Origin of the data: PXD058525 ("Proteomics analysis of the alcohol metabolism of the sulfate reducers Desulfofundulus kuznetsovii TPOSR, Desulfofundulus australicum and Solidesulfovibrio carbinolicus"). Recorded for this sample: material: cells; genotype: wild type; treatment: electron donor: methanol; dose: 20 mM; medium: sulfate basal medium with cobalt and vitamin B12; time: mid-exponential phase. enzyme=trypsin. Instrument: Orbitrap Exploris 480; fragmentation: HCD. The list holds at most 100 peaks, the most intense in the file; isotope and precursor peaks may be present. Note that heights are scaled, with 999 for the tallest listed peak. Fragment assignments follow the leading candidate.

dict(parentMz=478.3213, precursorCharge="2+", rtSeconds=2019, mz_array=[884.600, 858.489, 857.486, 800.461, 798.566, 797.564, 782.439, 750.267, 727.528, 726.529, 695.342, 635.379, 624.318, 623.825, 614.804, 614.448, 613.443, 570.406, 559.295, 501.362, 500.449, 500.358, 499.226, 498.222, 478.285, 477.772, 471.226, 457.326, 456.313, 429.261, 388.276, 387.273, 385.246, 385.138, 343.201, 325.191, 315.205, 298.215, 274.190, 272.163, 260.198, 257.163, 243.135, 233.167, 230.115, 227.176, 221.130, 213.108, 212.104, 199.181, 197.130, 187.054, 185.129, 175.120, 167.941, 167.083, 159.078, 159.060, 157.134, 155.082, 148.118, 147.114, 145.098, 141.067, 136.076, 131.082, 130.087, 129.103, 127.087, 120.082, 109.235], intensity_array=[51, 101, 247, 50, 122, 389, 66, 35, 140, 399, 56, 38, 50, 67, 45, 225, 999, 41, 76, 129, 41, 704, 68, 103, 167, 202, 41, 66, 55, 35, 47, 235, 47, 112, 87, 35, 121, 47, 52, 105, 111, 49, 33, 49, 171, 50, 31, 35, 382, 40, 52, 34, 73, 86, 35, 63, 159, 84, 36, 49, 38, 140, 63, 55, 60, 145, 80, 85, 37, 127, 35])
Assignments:
175.120,y1+ +R
274.190,y2+ +V
387.273,y3+ +I
500.358,y4+ +L
613.443,y5+ +L
726.529,y6+ +L
797.564,y7+ +A
884.600,y8+ +S
159.078,b2+ +AS
230.115,b3+ +A
343.201,b4+ +L
257.163,y2-NH3+
141.067,b2-H2O+
212.104,b3-H2O+
325.191,b4-H2O+
131.082,a2+
315.205,a4+
157.134,int(AL-CO)
185.129,int(AL)
199.181,int(LL-CO)
227.176,int(LL)
272.163,int(SAL)
298.215,int(ALL)
385.246,int(SALL)
213.108,b3-H2O+ isotope
388.276,y3+ isotope
501.362,y4+ isotope
614.448,y5+ isotope
727.528,y6+ isotope
798.566,y7+ isotope
First choice: ASALLLIVR
Conf.: 99%
Competing matches: none close
PTMs: none
Molecular formula: C44H82N12O11
Mass error: +5.7 ppm
Explained intensity: 64%
Cleavages seen: 8 of 8
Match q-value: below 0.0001
Neutral mass: 954.628 Da